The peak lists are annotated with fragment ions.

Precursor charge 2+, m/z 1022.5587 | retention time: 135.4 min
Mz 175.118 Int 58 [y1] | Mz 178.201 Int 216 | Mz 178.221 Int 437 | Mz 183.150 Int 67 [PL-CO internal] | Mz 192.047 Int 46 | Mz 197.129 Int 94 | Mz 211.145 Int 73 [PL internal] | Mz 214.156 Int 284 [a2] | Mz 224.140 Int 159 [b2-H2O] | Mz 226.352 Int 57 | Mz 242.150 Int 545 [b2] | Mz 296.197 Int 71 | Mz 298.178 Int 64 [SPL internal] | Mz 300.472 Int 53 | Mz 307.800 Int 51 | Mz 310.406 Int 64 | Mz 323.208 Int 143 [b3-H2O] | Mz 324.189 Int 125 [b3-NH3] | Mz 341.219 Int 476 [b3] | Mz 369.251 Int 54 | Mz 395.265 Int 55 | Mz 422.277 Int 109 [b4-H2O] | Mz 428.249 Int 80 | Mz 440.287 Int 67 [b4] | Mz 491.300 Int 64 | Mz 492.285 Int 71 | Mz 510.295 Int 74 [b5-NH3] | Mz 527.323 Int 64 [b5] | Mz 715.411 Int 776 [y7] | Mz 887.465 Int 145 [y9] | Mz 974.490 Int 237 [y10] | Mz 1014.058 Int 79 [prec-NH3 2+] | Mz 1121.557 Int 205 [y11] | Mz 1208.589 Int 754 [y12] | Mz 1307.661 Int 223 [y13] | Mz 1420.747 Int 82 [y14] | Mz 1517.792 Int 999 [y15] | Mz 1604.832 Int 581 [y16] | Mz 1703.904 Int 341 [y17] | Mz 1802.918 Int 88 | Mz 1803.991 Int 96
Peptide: QLVVSPLVSFSGDGPISSVR (very strong)
Elemental formula: C91H150N24O29
Explained intensity: 81%
Bond coverage: 12 of 19

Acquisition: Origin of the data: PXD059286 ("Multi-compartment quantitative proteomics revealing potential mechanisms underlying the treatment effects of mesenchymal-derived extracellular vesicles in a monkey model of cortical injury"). The biological material was derived from Macaca mulatta. Aged female rhesus monkeys received a cortical injury to the hand area of primary motor cortex and were given intravenous vehicle (PBS) or mesenchymal stromal cell-derived extracellular vesicles; brain tissue, CSF and plasma proteomes were profiled over time. These runs are depleted plasma collected 14 days after injury, before the second infusion, from six monkeys. Sample details: material: depleted plasma; health: cortical injury of primary motor cortex; time: 14 days after injury (before second infusion). The protease used was trypsin. Data were collected with HCD fragmentation on Orbitrap Fusion Lumos.